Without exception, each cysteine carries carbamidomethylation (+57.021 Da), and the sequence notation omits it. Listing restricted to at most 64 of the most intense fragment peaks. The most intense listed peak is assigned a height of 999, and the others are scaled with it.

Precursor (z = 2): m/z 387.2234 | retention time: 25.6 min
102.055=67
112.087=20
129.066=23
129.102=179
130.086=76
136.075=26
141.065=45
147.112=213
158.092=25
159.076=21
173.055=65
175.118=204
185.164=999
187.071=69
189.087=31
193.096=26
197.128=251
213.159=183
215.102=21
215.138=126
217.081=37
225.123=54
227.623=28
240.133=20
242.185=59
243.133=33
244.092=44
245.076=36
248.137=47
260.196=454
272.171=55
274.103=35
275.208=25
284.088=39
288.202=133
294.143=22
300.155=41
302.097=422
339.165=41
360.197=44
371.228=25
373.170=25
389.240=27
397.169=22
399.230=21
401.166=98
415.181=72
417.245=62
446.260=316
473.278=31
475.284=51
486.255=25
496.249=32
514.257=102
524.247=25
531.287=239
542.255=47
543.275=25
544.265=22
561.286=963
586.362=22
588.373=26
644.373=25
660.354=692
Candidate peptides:
#1 IVDGELK - 75%
#2 LVDGELK - 20%
Peaks accounted for, taking the likeliest candidate: 185.164 a2+; 561.286 y5+; 660.354 y6+; 260.196 y2+; 302.097 internal DGE; 446.260 y4+; 147.112 y1+; 213.159 b2+; 129.102 y1-H2O+; 215.138 internal EL-CO; 401.166 internal VDGE; 130.086 y1-NH3+; 415.181 internal DGEL; 187.071 internal GE; 102.055 Imm-E; 173.055 internal DG; 242.185 y2-H2O+; 225.123 internal EL-H2O; 300.155 internal GEL; 284.088 internal DGE-H2O; 243.133 internal EL; 389.240 y3+; 543.275 y5-H2O+; 371.228 y3-H2O+; 544.265 y5-NH3+; 159.076 internal GE-CO; 215.102 internal VD

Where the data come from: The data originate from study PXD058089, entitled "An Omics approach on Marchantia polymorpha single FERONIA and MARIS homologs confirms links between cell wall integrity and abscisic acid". The sample was taken from Marchantia polymorpha. Experimental condition: run type: fraction series; material: thallus with rhizoids; pooled conditions: Tak-1, Tak-2, Mpfer-1, Mpmri-1; extract: strong cation exchange fractionation; fraction: SCX fraction 5. The protein sample was treated with trypsin for digestion. Peptides were fragmented with HCD and the spectra were recorded on Q Exactive Plus.